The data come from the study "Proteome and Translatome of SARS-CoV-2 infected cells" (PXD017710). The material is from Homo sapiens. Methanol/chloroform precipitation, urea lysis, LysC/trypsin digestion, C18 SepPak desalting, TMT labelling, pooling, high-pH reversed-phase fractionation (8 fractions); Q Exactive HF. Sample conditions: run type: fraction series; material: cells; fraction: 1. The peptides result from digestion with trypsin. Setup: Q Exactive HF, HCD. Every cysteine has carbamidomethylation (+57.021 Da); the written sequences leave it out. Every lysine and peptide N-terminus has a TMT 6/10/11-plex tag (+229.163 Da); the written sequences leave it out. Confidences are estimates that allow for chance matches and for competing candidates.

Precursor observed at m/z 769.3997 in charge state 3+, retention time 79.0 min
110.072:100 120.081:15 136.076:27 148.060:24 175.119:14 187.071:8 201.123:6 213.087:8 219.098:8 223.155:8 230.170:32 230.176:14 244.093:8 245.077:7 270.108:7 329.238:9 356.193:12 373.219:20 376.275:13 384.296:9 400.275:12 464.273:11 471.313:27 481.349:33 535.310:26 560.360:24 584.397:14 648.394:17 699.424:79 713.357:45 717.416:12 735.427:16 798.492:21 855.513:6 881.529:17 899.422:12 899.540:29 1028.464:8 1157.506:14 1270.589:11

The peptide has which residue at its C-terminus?
R = arginine.

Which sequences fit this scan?
VAAIDVTHLEEADGGPEPTR
Assignment confidence: very strong

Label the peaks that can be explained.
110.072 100 imm. H
120.081 15 ?
136.076 27 ?
148.060 24 ?
175.119 14 y1
187.071 8 int. AD
201.123 6 int. VT
213.087 8 ?
219.098 8 ?
223.155 8 ?
230.170 32 whole tag
230.176 14 ?
244.093 8 int. ADG
245.077 7 ?
270.108 7 ?
329.238 9 b1
356.193 12 y3-NH3
373.219 20 y3
376.275 13 ?
384.296 9 ?
400.275 12 b2
464.273 11 ?
471.313 27 b3
481.349 33 ?
535.310 26 ?
560.360 24 ?
584.397 14 b4
648.394 17 ?
699.424 79 b5
713.357 45 y7
717.416 12 ?
735.427 16 ?
798.492 21 b6
855.513 6 ?
881.529 17 b7-H2O
899.422 12 y9
899.540 29 b7
1028.464 8 y10
1157.506 14 y11
1270.589 11 y12

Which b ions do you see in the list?
b1, b2, b3, b4, b5, b6 and b7.

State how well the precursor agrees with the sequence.
From the calculated m/z, 769.3990, an error of +0.9 ppm follows.

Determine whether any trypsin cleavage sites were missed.
None.

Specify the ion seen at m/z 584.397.
m/z 584.397: b4, the first 4 residues (VAAI), charge 1+.